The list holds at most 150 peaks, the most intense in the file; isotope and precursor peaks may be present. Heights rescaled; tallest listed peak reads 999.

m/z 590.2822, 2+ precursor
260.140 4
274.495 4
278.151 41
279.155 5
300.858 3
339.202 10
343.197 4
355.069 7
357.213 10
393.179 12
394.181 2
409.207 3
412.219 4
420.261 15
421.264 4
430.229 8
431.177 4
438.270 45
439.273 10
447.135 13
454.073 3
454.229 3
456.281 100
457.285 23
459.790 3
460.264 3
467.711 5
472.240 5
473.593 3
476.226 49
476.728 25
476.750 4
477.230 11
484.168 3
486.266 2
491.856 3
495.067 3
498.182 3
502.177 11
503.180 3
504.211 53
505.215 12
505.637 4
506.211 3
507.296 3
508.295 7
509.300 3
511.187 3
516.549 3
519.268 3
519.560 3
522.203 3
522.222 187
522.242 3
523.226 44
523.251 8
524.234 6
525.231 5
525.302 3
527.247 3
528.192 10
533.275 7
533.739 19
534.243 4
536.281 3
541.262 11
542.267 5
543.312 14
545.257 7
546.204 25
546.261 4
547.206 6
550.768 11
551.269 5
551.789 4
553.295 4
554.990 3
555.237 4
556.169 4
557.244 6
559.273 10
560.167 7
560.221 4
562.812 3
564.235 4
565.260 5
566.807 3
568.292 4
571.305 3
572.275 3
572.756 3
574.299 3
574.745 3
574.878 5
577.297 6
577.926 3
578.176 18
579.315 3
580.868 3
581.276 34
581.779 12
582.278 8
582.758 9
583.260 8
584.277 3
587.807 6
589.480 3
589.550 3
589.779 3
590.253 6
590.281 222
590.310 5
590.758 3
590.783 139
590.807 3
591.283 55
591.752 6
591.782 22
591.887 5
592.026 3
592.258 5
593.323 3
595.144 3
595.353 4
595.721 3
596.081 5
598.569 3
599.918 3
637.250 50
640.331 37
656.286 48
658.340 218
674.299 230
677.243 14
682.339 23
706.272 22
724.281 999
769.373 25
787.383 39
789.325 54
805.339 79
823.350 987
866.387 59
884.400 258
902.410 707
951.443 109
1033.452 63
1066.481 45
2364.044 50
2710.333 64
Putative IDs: {"LDKVSDEDMK": "high"}
Elemental formula: C48H82N12O20S | Theoretical neutral mass: 1178.5489 Da | Explained intensity: 82% | Backbone bonds with an ion: 9 of 9 | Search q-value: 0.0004 | Protein match: Lipoprotein (CD630_14860, Q18C05) | Location: 147-156
Annotation:
y2-H2O: 260.140
y2: 278.151
y2 M+1: 279.155
b3-H2O: 339.202
internal DKV: 343.197
b3: 357.213
y3: 393.179
y3 M+1: 394.181
internal DKVS: 430.229
internal VSDE: 431.177
b4-H2O: 438.270
b4-H2O M+1: 439.273
internal SDED: 447.135
b4: 456.281
b4 M+1: 457.285
y8-NH3++: 467.711
y8++: 476.226
y8++ M+1: 476.728
y8++ M+2: 477.230
y4-H2O: 504.211
y4-H2O M+1: 505.215
y4: 522.222
y4 M+1: 523.226
y4 M+2: 524.234
b5-H2O: 525.302
y9++: 533.739
y9++ M+1: 534.243
b5: 543.312
p-H2O++: 581.276
p-H2O++ M+1: 581.779
p-H2O++ M+2: 582.278
p++: 590.281
p++ M+1: 590.783
p++ M+2: 591.283
p++ M+3: 591.782
y5: 637.250
b6-H2O: 640.331
b6: 658.340
y6-H2O: 706.272
y6: 724.281
b7-H2O: 769.373
b7: 787.383
y7-H2O: 805.339
y7: 823.350
b8-H2O: 884.400
b8: 902.410
y8: 951.443
b9: 1033.452

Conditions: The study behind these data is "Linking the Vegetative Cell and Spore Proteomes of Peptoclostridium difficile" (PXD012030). Organism: Clostridioides difficile 630. Bead-beating lysis, reduction/alkylation, Lys-C/trypsin digestion, C18 desalting, ZIC-HILIC fractionation into 10 fractions; nanoLC C18 (120 min gradient) on Apex Ultra 7 T FT-ICR, data-dependent MS/MS; 15N metabolic labelling of vegetative cells. Conditions of this sample: strain: 630; method: 15N metabolic labelling; ZIC-HILIC fractionation; nanoLC FT-ICR MS/MS. Protease for the digest: trypsin.